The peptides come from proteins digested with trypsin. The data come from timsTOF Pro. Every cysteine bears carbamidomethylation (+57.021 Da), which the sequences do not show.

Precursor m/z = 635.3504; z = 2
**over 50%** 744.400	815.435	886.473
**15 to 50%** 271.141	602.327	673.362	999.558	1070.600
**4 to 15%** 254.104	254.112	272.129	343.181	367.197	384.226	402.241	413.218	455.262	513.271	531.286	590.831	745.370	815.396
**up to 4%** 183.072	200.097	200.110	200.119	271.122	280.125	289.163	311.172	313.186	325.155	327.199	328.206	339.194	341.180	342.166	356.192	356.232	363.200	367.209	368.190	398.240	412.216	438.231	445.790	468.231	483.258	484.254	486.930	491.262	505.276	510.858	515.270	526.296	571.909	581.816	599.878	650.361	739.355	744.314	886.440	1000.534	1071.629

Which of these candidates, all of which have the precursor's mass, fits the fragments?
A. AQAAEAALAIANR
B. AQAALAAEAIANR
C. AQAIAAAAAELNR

C: AQAIAAAAAELNR. The b and y ions that match come to 4 for A, 9 for B and 14 for C.

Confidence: 99%
Peak assignments: 254.112 is b3-NH3 | 271.141 is b3 | 289.163 is y2 | 313.186 is QAI internal | 367.197 is b4-NH3 | 384.226 is b4 | 402.241 is y3 | 438.231 is b5-NH3 | 455.262 is b5 | 513.271 is y4-H2O | 526.296 is b6 | 531.286 is y4 | 590.831 is y12-H2O++ | 602.327 is y5 | 650.361 is b8-H2O | 673.362 is y6 | 744.400 is y7 | 815.435 is y8 | 886.473 is y9 | 999.558 is y10 | 1070.600 is y11